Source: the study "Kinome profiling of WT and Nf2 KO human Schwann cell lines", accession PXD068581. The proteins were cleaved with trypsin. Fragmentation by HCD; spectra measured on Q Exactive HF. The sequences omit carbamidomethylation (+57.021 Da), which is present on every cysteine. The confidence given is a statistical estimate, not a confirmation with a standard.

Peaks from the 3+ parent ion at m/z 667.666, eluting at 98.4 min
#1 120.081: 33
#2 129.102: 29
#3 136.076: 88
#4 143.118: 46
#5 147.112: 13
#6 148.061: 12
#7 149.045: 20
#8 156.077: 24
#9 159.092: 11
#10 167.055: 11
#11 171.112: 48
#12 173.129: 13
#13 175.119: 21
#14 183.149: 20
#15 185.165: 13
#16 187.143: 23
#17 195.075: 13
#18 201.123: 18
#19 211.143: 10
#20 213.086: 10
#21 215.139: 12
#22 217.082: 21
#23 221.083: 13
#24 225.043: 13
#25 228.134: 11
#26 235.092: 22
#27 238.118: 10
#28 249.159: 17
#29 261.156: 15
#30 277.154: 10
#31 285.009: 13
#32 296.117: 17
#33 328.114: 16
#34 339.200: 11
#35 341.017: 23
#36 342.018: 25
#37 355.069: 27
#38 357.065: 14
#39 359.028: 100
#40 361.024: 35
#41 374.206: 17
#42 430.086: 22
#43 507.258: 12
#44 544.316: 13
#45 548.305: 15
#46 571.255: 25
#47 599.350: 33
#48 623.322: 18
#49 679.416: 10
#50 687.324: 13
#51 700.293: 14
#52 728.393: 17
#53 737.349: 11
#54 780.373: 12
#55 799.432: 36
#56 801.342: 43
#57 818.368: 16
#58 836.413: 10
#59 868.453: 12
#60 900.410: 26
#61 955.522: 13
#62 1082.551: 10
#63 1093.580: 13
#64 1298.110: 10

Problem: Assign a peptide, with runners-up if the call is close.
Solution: AVVSEEPIYIVTEYM(ox)NK
Assignment confidence: 0.99
Lower-ranked matches: n/a

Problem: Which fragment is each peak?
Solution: [(129.102, "y1-H2O"), (136.076, "immonium Y"), (143.118, "a2"), (147.112, "y1"), (171.112, "b2"), (261.156, "y2"), (339.200, "b4-H2O"), (374.206, "int. PIY"), (507.258, "y8++"), (571.255, "y4"), (700.293, "y5"), (737.349, "y6-CH4SO"), (801.342, "y6"), (836.413, "y7-CH4SO"), (900.410, "y7")]

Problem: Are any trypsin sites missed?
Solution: Missed sites: 0.